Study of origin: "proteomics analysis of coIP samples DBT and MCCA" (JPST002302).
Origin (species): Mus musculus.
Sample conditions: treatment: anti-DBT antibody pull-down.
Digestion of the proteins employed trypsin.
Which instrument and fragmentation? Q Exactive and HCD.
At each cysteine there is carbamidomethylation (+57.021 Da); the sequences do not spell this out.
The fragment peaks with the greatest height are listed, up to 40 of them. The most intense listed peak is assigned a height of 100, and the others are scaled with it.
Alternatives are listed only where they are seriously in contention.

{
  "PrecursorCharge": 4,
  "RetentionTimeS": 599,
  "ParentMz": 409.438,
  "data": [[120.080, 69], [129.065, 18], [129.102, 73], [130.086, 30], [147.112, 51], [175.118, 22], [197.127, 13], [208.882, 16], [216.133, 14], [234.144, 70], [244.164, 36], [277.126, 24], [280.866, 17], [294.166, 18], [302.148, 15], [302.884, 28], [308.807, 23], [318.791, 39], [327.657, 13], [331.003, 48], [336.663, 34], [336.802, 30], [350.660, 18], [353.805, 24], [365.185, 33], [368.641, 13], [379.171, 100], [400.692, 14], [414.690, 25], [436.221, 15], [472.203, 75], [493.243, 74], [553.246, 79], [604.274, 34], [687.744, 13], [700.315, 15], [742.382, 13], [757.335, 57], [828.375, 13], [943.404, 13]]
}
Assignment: RHSGDFGADAQGAMSK
Confidence in the match: high
Modifications: none | Elemental formula: C66H103N23O24S | Cleavages seen: 11 of 15 | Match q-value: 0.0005 | Protein: Myoglobin (Mb, P04247) | Precursor neutral mass: 1633.723 Da | Order not shown by the fragments: R1-H2, S3-D5, A10-Q11
Peak annotations: 120.080 -> immonium F | 129.065 -> internal GA | 129.102 -> y1-H2O | 130.086 -> y1-NH3 | 147.112 -> y1 | 216.133 -> y2-H2O | 234.144 -> y2 | 277.126 -> b5++ | 294.166 -> b2 | 302.148 -> y6-H2O++ | 350.660 -> b6++ | 365.185 -> y3 | 379.171 -> b7++ | 414.690 -> b8++ | 436.221 -> y4 | 472.203 -> b9++ | 493.243 -> y5 | 553.246 -> b5 | 604.274 -> y6-NH3 | 700.315 -> b6 | 757.335 -> b7 | 828.375 -> b8 | 943.404 -> b9